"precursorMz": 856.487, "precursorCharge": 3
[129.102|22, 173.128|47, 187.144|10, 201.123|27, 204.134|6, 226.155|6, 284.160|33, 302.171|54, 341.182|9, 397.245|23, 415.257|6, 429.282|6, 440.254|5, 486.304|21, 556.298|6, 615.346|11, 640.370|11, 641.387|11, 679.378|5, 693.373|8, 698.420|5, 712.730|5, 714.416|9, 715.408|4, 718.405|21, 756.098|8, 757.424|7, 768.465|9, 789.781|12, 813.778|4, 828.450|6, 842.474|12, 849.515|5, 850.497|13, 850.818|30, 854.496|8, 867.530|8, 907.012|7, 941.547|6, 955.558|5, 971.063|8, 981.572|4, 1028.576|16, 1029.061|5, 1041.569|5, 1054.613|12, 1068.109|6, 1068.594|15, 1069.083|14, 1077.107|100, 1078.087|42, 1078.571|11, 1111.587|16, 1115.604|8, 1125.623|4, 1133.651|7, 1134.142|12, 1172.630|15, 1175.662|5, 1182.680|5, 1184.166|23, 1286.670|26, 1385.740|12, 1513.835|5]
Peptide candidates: {"SITLPDKVTVKVNGSSVQVEGPKGK": "99%"}
Modifications: none
Theoretical neutral mass: 2566.4330 Da
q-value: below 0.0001
Protein match: Large ribosomal subunit protein uL6 (rplF, B2UQM5)
Position in protein: 8-32
Taxon: Akkermansia muciniphila
Observed mass: 2566.439 Da
Residues whose order the peaks leave open: S1-I2, P5-D6, P22-K23, G24-K25
Peak annotations: y2 (204.134) | y4 (429.282) | y5 (486.304) | y6 (615.346) | y7 (714.416) | y8 (842.474) | y9 (941.547) | y10 (1028.576) | y11 (1115.604) | y12 (1172.630) | y13 (1286.670) | y14 (1385.740) | y14++ (693.373) | y15 (1513.835) | y15++ (757.424) | y18++ (907.012) | y19++ (971.063) | y21++ (1077.107) | y22++ (1133.651) | y22+++ (756.098) | y23++ (1184.166) | y23+++ (789.781) | b2 (201.123) | b3 (302.171) | b4 (415.257) | b8 (854.496) | b9 (955.558) | b10 (1054.613) | b12++ (641.387) | b13++ (698.420) | b20++ (1041.569) | y1-H2O (129.102) | y21-NH3++ (1068.594) | y23-NH3++ (1175.662) | b3-H2O (284.160) | b4-H2O (397.245) | b14-NH3++ (718.405) | a2 (173.128) | prec-NH3+++ (850.818) | int. PK (226.155) | int. PDK (341.182) | int. PDKV (440.254) | int. PDKVTV (640.370)

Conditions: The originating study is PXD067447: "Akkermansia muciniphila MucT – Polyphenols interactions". The sample under study is from Akkermansia muciniphila ATCC BAA-835. Sample conditions: strain: MucT (ATCC BAA-835); material: cells; medium: basal medium; treatment: vehicle control; time: 21 h. Digestion enzyme: trypsin. Data were collected with HCD fragmentation on Orbitrap Exploris 480.